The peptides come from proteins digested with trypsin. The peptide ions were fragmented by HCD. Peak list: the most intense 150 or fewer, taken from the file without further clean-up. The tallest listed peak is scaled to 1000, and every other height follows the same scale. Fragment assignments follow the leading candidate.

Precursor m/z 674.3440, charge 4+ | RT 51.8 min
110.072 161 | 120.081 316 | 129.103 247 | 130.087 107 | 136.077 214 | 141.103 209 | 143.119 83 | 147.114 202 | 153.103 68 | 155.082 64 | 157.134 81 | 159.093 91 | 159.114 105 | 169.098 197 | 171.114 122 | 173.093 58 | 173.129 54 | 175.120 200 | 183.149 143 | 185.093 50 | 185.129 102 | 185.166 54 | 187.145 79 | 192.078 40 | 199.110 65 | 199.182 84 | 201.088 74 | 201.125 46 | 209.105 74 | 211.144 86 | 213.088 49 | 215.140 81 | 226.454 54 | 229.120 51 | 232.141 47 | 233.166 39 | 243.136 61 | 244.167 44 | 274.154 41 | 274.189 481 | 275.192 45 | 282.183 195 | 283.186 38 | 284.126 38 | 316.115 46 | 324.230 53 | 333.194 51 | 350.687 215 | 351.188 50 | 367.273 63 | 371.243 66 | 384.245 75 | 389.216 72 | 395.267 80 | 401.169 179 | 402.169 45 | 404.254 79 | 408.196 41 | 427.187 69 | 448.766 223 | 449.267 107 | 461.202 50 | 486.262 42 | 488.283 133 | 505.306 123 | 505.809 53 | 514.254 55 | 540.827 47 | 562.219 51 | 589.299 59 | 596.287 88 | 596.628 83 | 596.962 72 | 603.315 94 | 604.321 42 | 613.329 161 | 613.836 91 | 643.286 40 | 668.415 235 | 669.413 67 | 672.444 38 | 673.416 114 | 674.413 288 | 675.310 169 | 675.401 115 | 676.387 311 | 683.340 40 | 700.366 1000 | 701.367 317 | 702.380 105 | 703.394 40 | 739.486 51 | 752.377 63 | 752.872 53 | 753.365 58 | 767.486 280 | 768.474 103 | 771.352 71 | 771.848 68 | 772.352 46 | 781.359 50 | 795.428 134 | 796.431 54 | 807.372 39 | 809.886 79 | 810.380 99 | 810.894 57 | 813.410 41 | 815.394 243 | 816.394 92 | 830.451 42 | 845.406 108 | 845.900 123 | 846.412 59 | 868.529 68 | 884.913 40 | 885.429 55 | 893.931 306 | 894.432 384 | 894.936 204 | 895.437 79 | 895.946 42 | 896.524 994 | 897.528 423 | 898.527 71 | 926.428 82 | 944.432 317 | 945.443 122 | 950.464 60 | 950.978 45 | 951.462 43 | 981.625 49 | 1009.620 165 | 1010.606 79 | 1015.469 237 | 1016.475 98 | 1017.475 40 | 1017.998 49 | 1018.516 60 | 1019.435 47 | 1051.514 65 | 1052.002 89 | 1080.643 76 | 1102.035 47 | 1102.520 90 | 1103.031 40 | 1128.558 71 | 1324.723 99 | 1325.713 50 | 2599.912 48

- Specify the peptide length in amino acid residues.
  Length: 25 residues.

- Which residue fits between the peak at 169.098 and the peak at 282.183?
  The gap is 113.085, which matches leucine or isoleucine (L/I), residue mass 113.084.

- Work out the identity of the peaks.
  110.072 = imm. H, 129.103 = y1-H2O+, 130.087 = y1-NH3+, 136.077 = imm. Y, 141.103 = a2+, 147.114 = y1+, 159.093 = imm. W, 169.098 = b2+, 282.183 = b3+, 283.186 = b3+ 13C, 284.126 = int PAD, 324.230 = int PIL, 367.273 = a4+, 395.267 = b4+, 401.169 = int PTSD, 402.169 = int PTSD 13C, 404.254 = y4+, 514.254 = int PTSDL, 562.219 = int PADYD, 596.287 = y16+++, 613.329 = y11++, 613.836 = y11++ 13C, 752.377 = y13++, 752.872 = y13++ 13C, 795.428 = b8+, 796.431 = b8+ 13C, 809.886 = y14++, 845.406 = y15++, 845.900 = y15++ 13C, 885.429 = y16-NH3++, 893.931 = y16++, 894.432 = y16++ 13C, 894.936 = y16++ 13C2, 895.437 = y16++ 13C3, 950.464 = y17++, 1051.514 = y19++, 1052.002 = b19-H2O++, 1102.035 = y20++

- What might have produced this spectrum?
  APILPTSDLPADYDWRDHGAVTGVK
Confidence: 0.99

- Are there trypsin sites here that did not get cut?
  1 in total, after R16.